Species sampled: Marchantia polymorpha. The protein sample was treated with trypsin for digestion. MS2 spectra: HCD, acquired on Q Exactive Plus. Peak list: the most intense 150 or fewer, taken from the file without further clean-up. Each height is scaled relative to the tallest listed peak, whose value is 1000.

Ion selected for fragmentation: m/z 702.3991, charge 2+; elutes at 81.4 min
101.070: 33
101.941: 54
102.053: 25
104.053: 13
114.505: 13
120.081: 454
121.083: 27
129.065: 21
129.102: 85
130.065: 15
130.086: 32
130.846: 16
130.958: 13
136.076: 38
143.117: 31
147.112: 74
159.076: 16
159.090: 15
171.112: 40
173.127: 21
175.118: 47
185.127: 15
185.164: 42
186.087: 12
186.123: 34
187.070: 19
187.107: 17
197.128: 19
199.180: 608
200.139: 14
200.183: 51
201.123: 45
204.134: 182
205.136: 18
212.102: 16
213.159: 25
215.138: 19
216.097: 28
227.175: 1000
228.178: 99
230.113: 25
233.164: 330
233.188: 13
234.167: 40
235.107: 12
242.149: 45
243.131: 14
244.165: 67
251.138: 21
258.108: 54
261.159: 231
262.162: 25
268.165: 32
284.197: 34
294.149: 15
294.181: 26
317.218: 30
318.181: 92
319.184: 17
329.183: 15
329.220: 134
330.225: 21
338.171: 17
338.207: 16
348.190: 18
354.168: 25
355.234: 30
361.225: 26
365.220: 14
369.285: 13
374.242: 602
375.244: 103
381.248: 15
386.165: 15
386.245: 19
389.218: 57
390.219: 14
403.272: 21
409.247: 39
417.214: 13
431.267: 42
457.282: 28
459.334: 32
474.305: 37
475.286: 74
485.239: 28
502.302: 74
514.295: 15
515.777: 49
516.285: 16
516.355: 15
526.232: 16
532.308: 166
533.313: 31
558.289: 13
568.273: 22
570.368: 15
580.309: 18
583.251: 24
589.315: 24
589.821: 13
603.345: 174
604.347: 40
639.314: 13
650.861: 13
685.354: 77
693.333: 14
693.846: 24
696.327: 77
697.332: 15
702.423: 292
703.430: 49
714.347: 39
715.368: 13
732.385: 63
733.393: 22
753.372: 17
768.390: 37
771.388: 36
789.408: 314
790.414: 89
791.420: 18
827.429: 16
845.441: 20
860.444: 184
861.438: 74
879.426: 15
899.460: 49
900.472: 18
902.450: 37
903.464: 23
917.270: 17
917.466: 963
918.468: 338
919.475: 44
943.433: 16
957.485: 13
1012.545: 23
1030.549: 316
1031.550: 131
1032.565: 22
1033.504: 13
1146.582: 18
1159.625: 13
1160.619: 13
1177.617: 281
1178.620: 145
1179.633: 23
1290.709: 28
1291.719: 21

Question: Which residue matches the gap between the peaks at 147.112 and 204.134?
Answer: Gap 57.022: glycine (G), residue mass 57.021.

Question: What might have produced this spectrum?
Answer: ILFLGAGEAGTGIGK
Confidence in the match: firm

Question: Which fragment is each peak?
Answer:
227.175 b2
917.466 y11
199.180 a2
374.242 b3
120.081 Imm-F
918.468 y11 M+1
233.164 internal-LF-CO
1030.549 b11
789.408 y9
1177.617 y13
261.159 internal-LF
860.444 y10
204.134 y2
603.345 y7
532.308 y6
1178.620 y13 M+1
1031.550 b11 M+1
375.244 b3 M+1
228.178 b2 M+1
318.181 internal-FLG
790.414 y9 M+1
129.102 y1-H2O
475.286 y5
147.112 y1
732.385 y8
389.218 internal-FLGA
258.108 internal-AGE
200.183 a2 M+1
899.460 y11-H2O
515.777 y12++
242.149 internal-LGA
919.475 y11 M+2
431.267 internal-LFLG
171.112 internal-LG
234.167 internal-LF-CO M+1
604.347 y7 M+1
186.123 y2-H2O
101.070 internal-GA-CO
130.086 y1-NH3
533.313 y6 M+1
143.117 internal-LG-CO
317.218 y3
1290.709 y14
216.097 internal-GTG
121.083 Imm-F M+1
230.113 internal-AGT
262.162 internal-LF M+1
589.315 y13++
1012.545 b11-H2O
1179.633 y13 M+2
733.393 y8 M+1
1291.719 y14 M+1
129.065 internal-GA
187.070 internal-GE
205.136 y2 M+1
791.420 y9 M+2
580.309 y13-H2O++
319.184 internal-FLG M+1
187.107 y2-NH3
159.076 internal-GT
212.102 internal-AGT-H2O
514.295 y6-H2O
329.183 internal-GTGI
390.219 internal-FLGA M+1
589.821 y13++ M+1
186.087 internal-GAG

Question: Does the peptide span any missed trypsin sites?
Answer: There are none.

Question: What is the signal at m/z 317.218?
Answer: You are looking at y3 at m/z 317.218, which corresponds to the last 3 residues (IGK), charge 1+.

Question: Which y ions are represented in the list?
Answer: y1, y2, y3, y5, y6, y7, y8, y9, y10, y11, y12, y13 and y14.